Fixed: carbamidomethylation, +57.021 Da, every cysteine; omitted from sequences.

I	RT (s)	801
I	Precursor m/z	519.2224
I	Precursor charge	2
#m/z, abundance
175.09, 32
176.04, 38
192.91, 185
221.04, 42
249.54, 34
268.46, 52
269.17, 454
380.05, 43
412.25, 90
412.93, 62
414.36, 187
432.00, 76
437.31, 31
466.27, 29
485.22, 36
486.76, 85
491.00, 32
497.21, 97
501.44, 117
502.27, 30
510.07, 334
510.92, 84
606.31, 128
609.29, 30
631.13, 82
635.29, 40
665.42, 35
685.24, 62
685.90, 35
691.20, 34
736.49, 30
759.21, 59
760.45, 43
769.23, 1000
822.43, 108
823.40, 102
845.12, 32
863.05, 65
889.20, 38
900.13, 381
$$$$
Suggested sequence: HMYGMNER
Chance of being right: 0.95
Calculated monoisotopic mass: 1036.4219 Da
Mass error: +8.1 ppm
Protein match: Small ribosomal subunit protein uS4 (rpsD, A0A2T5IR70)
Protein positions: 59-66
Taxon: Trichococcus patagoniensis
Observed mass: 1036.430 Da
Annotated peaks:
| m/z | ion |
|---|---|
| 769.23 | y6 |
| 269.17 | b2 |
| 900.13 | y7 |
| 510.07 | precursor-H2O²⁺ |
| 606.31 | y5 |
| 432.00 | b3 |
| 863.05 | b7 |
| 845.12 | b7-H2O |
| 175.09 | y1 |

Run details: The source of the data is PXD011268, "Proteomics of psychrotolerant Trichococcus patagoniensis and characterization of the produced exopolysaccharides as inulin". The sample originates from Trichococcus patagoniensis. Recorded for this sample: strain: DSM 18806T; material: cells; treatment: growth at 0 °C; extract: French press lysate, in-gel tryptic digest; fraction: gel slice c. The proteins had been digested by trypsin. Spectra from LTQ Orbitrap, fragmentation method CID. Expect fragment mass errors of up to 0.5 m/z.